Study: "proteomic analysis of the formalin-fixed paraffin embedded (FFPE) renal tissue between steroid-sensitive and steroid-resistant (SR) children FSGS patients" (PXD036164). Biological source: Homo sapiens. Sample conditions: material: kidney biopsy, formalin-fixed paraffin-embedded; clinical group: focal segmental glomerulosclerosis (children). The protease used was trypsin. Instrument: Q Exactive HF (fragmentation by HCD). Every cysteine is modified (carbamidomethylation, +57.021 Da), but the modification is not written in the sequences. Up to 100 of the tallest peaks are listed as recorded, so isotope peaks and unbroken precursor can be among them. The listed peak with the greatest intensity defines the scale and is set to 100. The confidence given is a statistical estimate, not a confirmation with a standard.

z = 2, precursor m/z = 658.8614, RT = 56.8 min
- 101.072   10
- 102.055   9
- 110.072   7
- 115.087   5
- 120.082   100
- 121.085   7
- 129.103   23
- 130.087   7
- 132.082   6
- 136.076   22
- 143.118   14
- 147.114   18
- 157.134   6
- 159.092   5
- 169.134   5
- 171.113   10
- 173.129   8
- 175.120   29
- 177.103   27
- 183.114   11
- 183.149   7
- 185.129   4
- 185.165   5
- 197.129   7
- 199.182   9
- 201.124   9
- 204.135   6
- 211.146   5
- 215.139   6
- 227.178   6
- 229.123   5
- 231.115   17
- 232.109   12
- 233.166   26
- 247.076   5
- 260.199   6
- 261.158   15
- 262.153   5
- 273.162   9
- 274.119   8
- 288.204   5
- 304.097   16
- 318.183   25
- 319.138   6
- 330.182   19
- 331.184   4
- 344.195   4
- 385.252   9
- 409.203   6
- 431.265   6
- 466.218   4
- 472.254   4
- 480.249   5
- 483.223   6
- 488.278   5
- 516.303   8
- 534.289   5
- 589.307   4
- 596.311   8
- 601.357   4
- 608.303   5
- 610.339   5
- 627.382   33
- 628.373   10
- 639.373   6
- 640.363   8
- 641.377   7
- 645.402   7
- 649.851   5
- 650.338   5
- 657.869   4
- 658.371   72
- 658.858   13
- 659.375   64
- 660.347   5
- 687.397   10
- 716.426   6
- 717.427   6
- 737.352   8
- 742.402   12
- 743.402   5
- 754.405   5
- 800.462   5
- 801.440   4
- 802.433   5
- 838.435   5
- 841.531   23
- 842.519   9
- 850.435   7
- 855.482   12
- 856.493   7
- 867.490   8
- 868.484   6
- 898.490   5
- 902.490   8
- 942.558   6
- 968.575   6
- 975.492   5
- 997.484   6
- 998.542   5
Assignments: 175.12 (y1 +R) | 288.20 (y2 +L) | 385.25 (y3 +P) | 645.40 (y5 +FI) | 841.53 (y7 +PV) | 942.56 (y8 +T) | 247.08 (b2 +[Formyl]-M[Oxidation]A) | 304.10 (b3 +G) | 628.37 (y5-NH3) | 608.30 (b7-CH4SO) | 649.85 (prec-H2O++) | 650.34 (prec-NH3++) | 658.86 (prec++) | 344.20 (PVF internal) | 120.08 (F immonium) | 121.09 (F immonium iso1)
Candidate: [Formyl]-M[Oxidation]AGATPVFIPLR, 0.90
Calculated mass: 1315.6958 Da
Precursor mass error: +9.4 ppm
Explained intensity: 23%
Backbone bonds with an ion: 8 of 11
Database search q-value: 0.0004
From protein: Kynurenine--oxoglutarate transaminase 3 (KYAT3, Q6YP21)
Precursor neutral mass: 1315.708 Da
Order not fixed by the main ion series: M1-A2, P6-V7, F8-I9